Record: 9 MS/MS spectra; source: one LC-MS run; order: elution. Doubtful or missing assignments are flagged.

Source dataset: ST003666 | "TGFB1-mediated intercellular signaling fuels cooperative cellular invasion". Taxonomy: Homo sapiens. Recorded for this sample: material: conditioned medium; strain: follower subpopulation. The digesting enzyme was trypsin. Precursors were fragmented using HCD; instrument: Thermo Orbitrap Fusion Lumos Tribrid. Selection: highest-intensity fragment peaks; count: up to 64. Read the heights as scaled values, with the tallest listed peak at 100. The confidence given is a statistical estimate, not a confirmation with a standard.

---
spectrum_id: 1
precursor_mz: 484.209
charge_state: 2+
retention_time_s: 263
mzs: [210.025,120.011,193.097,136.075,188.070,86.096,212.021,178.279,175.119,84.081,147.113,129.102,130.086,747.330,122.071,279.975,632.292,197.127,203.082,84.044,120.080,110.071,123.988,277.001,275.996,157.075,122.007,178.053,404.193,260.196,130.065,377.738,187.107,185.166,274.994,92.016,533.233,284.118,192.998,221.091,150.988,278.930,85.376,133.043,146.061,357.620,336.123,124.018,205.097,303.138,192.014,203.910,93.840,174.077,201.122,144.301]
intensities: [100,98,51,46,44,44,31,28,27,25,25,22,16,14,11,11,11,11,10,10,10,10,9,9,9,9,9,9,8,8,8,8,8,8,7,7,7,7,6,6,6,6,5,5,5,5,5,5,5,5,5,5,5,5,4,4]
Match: GYDVENDR (moderate, 70%) / something else (very low, 30%)
Precursor neutral mass: 966.403 Da
Fragment ions: [(175.119, "y1"), (404.193, "y3"), (533.233, "y4"), (632.292, "y5"), (747.330, "y6"), (221.091, "b2"), (336.123, "b3"), (203.082, "b2-H2O"), (193.097, "a2"), (84.044, "immonium E-H2O"), (136.075, "immonium Y")]

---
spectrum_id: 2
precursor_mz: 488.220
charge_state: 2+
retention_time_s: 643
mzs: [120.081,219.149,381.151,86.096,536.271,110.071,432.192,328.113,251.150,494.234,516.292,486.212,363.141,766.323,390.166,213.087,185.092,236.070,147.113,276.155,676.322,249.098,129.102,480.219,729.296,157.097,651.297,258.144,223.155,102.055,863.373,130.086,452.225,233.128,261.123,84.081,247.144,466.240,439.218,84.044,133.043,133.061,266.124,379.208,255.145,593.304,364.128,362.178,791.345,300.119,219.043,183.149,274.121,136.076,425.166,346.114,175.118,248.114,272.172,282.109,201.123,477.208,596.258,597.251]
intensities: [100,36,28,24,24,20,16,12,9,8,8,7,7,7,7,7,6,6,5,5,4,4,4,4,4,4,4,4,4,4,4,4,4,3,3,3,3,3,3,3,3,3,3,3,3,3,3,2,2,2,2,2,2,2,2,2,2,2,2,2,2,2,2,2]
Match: SPDC[+57.0215]PFPR (low, 55%) / something else (low, 45%)
Precursor neutral mass: 974.425 Da
Fragment ions: [(175.118, "y1"), (272.172, "y2"), (516.292, "y4"), (676.322, "y5"), (791.345, "y6"), (185.092, "b2"), (300.119, "b3"), (255.145, "y2-NH3"), (282.109, "b3-H2O"), (157.097, "a2"), (120.081, "immonium F"), (133.043, "immonium C(cam)")]

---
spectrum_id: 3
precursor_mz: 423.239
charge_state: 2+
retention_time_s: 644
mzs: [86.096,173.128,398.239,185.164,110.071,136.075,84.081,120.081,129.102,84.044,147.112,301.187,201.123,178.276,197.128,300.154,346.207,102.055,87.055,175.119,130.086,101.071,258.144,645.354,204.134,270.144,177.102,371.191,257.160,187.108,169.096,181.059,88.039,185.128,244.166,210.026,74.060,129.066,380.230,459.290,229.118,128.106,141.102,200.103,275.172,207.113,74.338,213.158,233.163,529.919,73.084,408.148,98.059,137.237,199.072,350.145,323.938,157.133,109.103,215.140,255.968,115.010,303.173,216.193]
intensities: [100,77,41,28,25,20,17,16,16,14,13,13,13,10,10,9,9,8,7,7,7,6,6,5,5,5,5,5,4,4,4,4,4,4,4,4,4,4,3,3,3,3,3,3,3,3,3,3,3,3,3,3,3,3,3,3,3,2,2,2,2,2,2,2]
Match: SLADIAQK (moderate, 70%) / something else (very low, 30%)
Precursor neutral mass: 844.463 Da
Fragment ions: [(147.112, "y1"), (275.172, "y2"), (346.207, "y3"), (459.290, "y4"), (645.354, "y6"), (201.123, "b2"), (129.102, "y1-H2O"), (130.086, "y1-NH3"), (257.160, "y2-H2O"), (258.144, "y2-NH3"), (173.128, "a2"), (244.166, "a3"), (300.154, "int LAD"), (371.191, "int ADIA"), (84.044, "immonium Q-NH3"), (84.081, "immonium K-NH3"), (86.096, "immonium L/I"), (88.039, "immonium D"), (101.071, "immonium Q")]

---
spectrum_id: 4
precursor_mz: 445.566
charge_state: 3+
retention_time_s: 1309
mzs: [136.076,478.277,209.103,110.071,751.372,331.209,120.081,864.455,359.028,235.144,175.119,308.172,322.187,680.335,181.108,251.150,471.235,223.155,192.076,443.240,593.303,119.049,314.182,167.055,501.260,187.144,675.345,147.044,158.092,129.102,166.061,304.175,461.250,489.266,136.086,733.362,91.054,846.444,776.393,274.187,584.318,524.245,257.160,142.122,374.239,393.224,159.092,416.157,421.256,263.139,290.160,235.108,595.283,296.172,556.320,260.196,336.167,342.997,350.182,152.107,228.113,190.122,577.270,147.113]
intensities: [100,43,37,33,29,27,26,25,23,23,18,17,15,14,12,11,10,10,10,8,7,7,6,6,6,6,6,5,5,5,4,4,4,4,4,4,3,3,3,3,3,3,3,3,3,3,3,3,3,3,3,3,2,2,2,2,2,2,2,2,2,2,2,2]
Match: YVAHLASDFGVR (very high, 99%)
Protein's organism: Homo sapiens
Precursor neutral mass: 1333.676 Da
Cleavage: one end was not made by the enzyme
Stretches of unproven order: Y1-V2
Fragment ions: [(175.119, "y1"), (274.187, "y2"), (331.209, "y3"), (478.277, "y4"), (593.303, "y5"), (680.335, "y6"), (751.372, "y7"), (864.455, "y8"), (501.260, "y9^2"), (263.139, "b2"), (471.235, "b4"), (584.318, "b5"), (158.092, "y1-NH3"), (257.160, "y2-NH3"), (314.182, "y3-NH3"), (461.250, "y4-NH3"), (733.362, "y7-H2O"), (846.444, "y8-H2O"), (235.144, "a2"), (443.240, "a4"), (556.320, "a5"), (181.108, "int AH-CO"), (209.103, "int AH"), (223.155, "int HL-CO"), (251.150, "int HL"), (308.172, "int VAH"), (322.187, "int AHL"), (393.224, "int AHLA"), (421.256, "int VAHL"), (110.071, "immonium H"), (120.081, "immonium F"), (136.076, "immonium Y")]

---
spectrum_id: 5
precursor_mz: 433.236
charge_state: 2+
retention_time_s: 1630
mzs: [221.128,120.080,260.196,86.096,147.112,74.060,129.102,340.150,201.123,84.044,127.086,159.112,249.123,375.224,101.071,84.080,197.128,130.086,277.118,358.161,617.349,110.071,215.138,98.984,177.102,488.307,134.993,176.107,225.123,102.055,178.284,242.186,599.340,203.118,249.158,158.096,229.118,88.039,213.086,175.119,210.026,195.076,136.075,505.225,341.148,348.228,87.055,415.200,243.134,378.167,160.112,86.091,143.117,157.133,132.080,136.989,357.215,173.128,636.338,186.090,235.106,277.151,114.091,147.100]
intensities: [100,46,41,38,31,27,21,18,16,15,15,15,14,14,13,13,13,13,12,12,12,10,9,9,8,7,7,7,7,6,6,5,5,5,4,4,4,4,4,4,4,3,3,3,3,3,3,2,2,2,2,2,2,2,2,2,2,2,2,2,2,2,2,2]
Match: TFEIDLK (very high, 98%)
Protein's organism: Homo sapiens
Precursor neutral mass: 864.457 Da
Cleavage: one end was not made by the enzyme
Stretches of unproven order: T1-F2
Fragment ions: [(147.112, "y1"), (260.196, "y2"), (375.224, "y3"), (488.307, "y4"), (617.349, "y5"), (249.123, "b2"), (378.167, "b3"), (129.102, "y1-H2O"), (130.086, "y1-NH3"), (242.186, "y2-H2O"), (357.215, "y3-H2O"), (599.340, "y5-H2O"), (74.060, "a1"), (221.128, "a2"), (201.123, "int ID-CO"), (215.138, "int EI-CO"), (225.123, "int EI-H2O"), (229.118, "int ID"), (243.134, "int EI"), (277.118, "int FE"), (340.150, "int EID-H2O"), (358.161, "int EID"), (505.225, "int FEID"), (84.044, "immonium E-H2O"), (84.080, "immonium K-NH3"), (86.096, "immonium L/I"), (88.039, "immonium D"), (102.055, "immonium E"), (120.080, "immonium F")]

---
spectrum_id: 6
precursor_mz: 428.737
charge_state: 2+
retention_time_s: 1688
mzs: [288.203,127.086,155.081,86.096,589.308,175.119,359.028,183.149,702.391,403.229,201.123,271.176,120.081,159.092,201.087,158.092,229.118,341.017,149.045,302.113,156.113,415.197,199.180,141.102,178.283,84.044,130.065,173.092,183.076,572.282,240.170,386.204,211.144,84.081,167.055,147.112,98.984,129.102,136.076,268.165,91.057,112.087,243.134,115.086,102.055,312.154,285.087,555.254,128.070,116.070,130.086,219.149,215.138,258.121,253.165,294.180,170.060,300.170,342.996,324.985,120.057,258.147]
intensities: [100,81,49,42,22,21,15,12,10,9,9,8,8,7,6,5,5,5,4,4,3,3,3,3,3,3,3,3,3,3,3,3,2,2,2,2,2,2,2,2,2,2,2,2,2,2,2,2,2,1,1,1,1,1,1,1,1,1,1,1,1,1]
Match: GPIWDLR (very high, 98%)
Precursor neutral mass: 855.459 Da
Cleavage: one end was not made by the enzyme
Stretches of unproven order: G1-P2
Fragment ions: [(175.119, "y1"), (288.203, "y2"), (403.229, "y3"), (589.308, "y4"), (702.391, "y5"), (155.081, "b2"), (268.165, "b3"), (158.092, "y1-NH3"), (271.176, "y2-NH3"), (386.204, "y3-NH3"), (572.282, "y4-NH3"), (127.086, "a2"), (240.170, "a3"), (183.149, "int PI-CO"), (201.123, "int DL-CO"), (211.144, "int PI"), (229.118, "int DL"), (300.170, "int IW"), (302.113, "int WD"), (415.197, "int IWD"), (86.096, "immonium L/I"), (112.087, "immonium R-NH3"), (159.092, "immonium W")]

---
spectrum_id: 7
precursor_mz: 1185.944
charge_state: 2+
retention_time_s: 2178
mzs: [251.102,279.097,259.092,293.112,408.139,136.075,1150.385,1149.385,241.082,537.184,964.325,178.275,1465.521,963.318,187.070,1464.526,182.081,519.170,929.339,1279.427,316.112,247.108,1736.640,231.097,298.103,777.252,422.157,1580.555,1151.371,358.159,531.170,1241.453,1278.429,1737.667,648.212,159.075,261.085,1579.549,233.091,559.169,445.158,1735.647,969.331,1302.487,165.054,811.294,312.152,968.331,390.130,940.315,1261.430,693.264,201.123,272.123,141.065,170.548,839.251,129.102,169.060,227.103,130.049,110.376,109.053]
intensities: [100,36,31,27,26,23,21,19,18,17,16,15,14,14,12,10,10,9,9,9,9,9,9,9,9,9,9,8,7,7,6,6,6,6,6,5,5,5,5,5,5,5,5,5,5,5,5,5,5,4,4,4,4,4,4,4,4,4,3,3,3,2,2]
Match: DYEEVGVDSVEGEGEEEGEEY + a sodium ion in place of a proton (+21.982 Da) (site open) (high, 90%)
Precursor neutral mass: 2369.873 Da
Fragment ions: [(182.081, "y1"), (519.170, "y4"), (648.212, "y5"), (777.252, "y6"), (963.318, "y8"), (1149.385, "y10"), (1278.429, "y11"), (1464.526, "y13"), (1579.549, "y14"), (1735.647, "y16"), (279.097, "b2"), (408.139, "b3"), (537.184, "b4"), (693.264, "b6"), (293.112, "y2-H2O"), (261.085, "b2-H2O"), (390.130, "b3-H2O"), (251.102, "a2"), (159.075, "int EG-CO"), (169.060, "int EG-H2O"), (187.070, "int EG"), (231.097, "int EE-CO"), (241.082, "int EE-H2O"), (259.092, "int EE"), (272.123, "int GVD"), (298.103, "int EGE-H2O"), (316.112, "int EGE"), (358.159, "int EEV"), (422.157, "int YEE"), (445.158, "int EGEE"), (136.075, "immonium Y"), (964.325, "y8 13C"), (1150.385, "y10 13C"), (1279.427, "y11 13C"), (1465.521, "y13 13C"), (1580.555, "y14 13C"), (1736.640, "y16 13C")]

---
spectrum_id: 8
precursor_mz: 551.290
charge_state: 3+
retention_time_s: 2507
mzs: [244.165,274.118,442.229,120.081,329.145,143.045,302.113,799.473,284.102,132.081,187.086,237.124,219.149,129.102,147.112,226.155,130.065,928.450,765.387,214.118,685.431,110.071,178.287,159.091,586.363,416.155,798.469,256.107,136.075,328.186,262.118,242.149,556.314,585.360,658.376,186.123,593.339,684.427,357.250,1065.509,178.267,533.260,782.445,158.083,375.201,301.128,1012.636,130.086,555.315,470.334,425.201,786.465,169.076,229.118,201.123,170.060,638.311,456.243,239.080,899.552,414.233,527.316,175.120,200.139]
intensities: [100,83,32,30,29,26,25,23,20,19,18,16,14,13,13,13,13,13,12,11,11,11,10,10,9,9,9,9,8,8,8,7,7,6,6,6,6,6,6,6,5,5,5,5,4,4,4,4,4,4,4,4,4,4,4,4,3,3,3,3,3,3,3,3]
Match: FVLQVHYGDISAFR (moderate, 80%) / something else (very low, 20%)
Precursor neutral mass: 1650.848 Da
Fragment ions: [(175.120, "y1"), (593.339, "y5"), (765.387, "y7"), (928.450, "y8"), (1065.509, "y9"), (533.260, "y9^2"), (638.311, "y11-NH3^2"), (219.149, "a2"), (110.071, "immonium H"), (120.081, "immonium F"), (136.075, "immonium Y")]

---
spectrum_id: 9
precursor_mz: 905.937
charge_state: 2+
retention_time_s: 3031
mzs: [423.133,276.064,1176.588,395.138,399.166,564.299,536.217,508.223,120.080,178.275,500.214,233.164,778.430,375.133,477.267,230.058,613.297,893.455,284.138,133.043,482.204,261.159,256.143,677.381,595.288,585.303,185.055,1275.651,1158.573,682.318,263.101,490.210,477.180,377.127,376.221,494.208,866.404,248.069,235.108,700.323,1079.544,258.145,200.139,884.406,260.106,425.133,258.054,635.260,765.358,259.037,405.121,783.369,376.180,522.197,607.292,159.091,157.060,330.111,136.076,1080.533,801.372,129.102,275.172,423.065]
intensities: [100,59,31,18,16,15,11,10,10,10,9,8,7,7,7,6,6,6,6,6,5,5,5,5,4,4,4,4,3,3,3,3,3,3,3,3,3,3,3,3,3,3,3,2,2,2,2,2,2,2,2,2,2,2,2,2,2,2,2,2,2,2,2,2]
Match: C[+57.0215]DFIVPWDTLSTTQK (very high, 99%)
Protein's organism: Homo sapiens
Precursor neutral mass: 1809.859 Da
Cleavage: one end was not made by the enzyme
Stretches of unproven order: C1-D2, Q14-K15
Fragment ions: [(275.172, "y2"), (376.221, "y3"), (477.267, "y4"), (564.299, "y5"), (677.381, "y6"), (778.430, "y7"), (893.455, "y8"), (1079.544, "y9"), (1176.588, "y10"), (1275.651, "y11"), (276.064, "b2"), (423.133, "b3"), (536.217, "b4"), (129.102, "y1-H2O"), (258.145, "y2-NH3"), (1158.573, "y10-H2O"), (258.054, "b2-H2O"), (405.121, "b3-H2O"), (133.043, "a1"), (248.069, "a2"), (395.138, "a3"), (508.223, "a4"), (233.164, "int FI-CO"), (235.108, "int DF-CO"), (256.143, "int PW-CO"), (261.159, "int FI"), (263.101, "int DF"), (284.138, "int PW"), (399.166, "int PWD"), (500.214, "int PWDT"), (613.297, "int PWDTL"), (120.080, "immonium F"), (159.091, "immonium W")]